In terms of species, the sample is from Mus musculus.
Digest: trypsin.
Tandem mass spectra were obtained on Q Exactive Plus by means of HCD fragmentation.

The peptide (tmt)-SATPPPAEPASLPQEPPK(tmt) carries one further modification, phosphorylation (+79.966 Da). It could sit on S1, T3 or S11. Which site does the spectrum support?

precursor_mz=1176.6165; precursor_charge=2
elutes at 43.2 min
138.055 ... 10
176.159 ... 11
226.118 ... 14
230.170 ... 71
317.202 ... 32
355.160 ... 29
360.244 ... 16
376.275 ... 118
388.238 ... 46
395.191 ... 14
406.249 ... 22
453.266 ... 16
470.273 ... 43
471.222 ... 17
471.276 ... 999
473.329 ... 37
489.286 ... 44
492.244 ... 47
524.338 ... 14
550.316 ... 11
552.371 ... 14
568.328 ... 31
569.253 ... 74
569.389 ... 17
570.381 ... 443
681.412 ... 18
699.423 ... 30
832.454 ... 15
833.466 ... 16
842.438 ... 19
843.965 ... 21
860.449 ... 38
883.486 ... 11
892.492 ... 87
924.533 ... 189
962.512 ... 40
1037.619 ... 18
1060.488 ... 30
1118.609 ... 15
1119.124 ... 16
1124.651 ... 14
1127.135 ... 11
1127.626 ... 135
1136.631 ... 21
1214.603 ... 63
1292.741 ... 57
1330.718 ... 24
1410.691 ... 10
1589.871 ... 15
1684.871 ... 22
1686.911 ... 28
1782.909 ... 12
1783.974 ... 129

T3 is the modified position, so the peptide reads (tmt)-SAT(ph)PPPAEPASLPQEPPK(tmt). The ions b1 at 317.202 and b2 at 388.238 fit T3 and not S1. The fragment evidence, b3 at 569.253, y15^2 at 892.492 and y15 at 1783.974, agrees with T3 but not with S11.

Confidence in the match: secure
Assigned peaks: 226.12 internal-PQ, 230.17 cleaved tag, 317.20 b1, 355.16 internal-PQE, 360.24 a2, 376.28 y1, 388.24 b2, 395.19 internal-PPAE, 471.28 b3-H3PO4, 473.33 y2, 492.24 internal-PPPAE, 552.37 y3-H2O, 568.33 b4-H3PO4, 569.25 b3, 570.38 y3, 681.41 y4-H2O, 699.42 y4, 833.47 b7-H3PO4, 843.97 y14^2, 883.49 y15-H2O^2, 892.49 y15^2, 924.53 y6, 962.51 b8-H3PO4, 1037.62 y7, 1060.49 b8, 1124.65 y8, 1127.63 prec-H3PO4^2, 1292.74 y10, 1330.72 b12-H3PO4, 1410.69 b12-H2O, 1589.87 y13, 1684.87 b15-H3PO4, 1686.91 y14, 1783.97 y15